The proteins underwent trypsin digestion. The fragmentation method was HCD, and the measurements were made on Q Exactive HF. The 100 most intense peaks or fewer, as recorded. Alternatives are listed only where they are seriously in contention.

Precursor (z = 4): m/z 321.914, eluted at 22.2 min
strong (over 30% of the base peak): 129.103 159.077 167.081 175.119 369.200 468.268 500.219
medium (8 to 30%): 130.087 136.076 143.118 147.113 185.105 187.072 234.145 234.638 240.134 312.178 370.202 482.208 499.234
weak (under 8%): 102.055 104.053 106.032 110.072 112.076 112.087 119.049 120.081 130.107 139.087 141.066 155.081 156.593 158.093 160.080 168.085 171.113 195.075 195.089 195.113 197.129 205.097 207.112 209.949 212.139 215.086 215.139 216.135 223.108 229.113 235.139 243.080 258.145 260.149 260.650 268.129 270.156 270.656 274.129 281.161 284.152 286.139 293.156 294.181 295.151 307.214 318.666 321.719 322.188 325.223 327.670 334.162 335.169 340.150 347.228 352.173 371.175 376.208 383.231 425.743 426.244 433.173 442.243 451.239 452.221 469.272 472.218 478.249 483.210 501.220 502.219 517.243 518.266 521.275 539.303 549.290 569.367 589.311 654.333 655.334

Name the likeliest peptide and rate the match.
  EMKEIDAVGHR (0.99)

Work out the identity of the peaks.
y1 175.119; y2 312.178; y2 2+ 156.593; y3 369.200; y3 2+ 185.105; y4 468.268; y4 2+ 234.638; y5 539.303; y5 2+ 270.156; y6 654.333; y6 2+ 327.670; y1-NH3 158.093; y2-NH3 295.151; y3-NH3 352.173; y4-NH3 451.239; y6-H2O 2+ 318.666; b2-H2O 243.080; b3-H2O 371.175; b4-H2O 500.219; a1 102.055; internal-AV-CO 143.118; internal-DA-CO 159.077; internal-AV 171.113; internal-DA 187.072; internal-GH 195.089; internal-KE-H2O 240.134; internal-KE 258.145; internal-DAV 286.139; Imm-M 104.053; Imm-H 110.072; Imm-R-NH3 112.087; internal-DA-CO iso1 160.080; y4 2+ iso1 235.139; y5 2+ iso1 270.656; y3 iso1 370.202; y4 iso1 469.272; b4-H2O iso1 501.220; y6 iso1 655.334

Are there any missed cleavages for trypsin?
1 (after K3).

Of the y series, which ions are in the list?
y1, y2, y3, y4, y5 and y6.

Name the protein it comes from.
Acetate kinase (ackA, Q18B36), residues 82 to 92.